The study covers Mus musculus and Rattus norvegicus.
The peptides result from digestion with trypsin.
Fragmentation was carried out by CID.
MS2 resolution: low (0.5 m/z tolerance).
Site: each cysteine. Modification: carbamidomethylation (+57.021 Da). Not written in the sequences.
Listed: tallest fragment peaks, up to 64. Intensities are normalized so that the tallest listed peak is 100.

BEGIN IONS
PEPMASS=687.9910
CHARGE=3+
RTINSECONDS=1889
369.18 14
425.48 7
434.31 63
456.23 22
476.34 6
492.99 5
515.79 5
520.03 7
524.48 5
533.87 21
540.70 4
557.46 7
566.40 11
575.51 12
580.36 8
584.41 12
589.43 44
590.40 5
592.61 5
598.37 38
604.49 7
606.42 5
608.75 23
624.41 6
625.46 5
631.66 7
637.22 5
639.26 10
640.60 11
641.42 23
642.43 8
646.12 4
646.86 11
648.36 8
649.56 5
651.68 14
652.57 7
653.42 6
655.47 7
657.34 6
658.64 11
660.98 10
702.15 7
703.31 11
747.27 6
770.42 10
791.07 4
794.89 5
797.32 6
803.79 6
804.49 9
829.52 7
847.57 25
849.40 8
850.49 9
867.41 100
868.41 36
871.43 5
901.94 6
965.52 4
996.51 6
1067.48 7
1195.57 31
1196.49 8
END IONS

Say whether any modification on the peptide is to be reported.
Yes, the peptide carries oxidation on M2 and oxidation on M7.

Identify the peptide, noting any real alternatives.
KM(ox)SLQVM(ox)DTEPEGQSPPR
Match confidence: almost certain
Lower-ranked matches: none close

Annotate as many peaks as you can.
{"369.18": "y3 +PPR", "456.23": "y4 +S", "584.41": "y5 +Q", "641.42": "y6 +G", "770.42": "y7 +E", "867.41": "y8 +P", "434.31": "y8++", "996.51": "y9 +E", "476.34": "b4", "604.49": "b5 +Q", "703.31": "b6 +V", "965.52": "b8 +M(ox)D", "533.87": "b9++ +T", "1195.57": "b10 +E", "598.37": "b10++", "646.86": "b11++ +P", "803.79": "b14++ +EGQ", "847.57": "b15++ +S", "566.40": "y5-H2O", "849.40": "y8-H2O", "589.43": "b10-H2O++", "850.49": "b7 or y15++", "642.43": "y6 isotope", "868.41": "y8 isotope", "1196.49": "b10 isotope"}

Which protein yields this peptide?
Phospholipid phosphatase-related protein type 4 (Plppr4, Q7TME0, Mus musculus), residues 460 to 477.

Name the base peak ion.
m/z 867.41 represents y8, namely the last 8 residues (PEGQSPPR), charge 1+.

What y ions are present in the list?
y3, y4, y5, y6, y7, y8 and y9.

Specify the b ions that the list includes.
b4, b5, b6, b8, b9, b10, b11, b14 and b15.